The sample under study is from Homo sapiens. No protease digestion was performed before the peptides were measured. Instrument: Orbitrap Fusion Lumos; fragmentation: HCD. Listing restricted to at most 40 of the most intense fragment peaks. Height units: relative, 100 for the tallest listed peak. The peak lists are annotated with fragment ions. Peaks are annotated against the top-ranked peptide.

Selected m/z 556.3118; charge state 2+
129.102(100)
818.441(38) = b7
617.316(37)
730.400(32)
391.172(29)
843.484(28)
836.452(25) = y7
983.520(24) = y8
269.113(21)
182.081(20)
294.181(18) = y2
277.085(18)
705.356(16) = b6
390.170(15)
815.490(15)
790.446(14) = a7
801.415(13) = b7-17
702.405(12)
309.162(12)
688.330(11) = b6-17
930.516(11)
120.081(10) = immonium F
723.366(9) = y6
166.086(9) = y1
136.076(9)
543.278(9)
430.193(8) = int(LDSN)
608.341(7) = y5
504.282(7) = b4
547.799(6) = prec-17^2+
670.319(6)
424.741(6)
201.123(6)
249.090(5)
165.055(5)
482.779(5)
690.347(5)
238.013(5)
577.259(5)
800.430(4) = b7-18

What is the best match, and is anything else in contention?
KFLDSNIKF, probability 0.99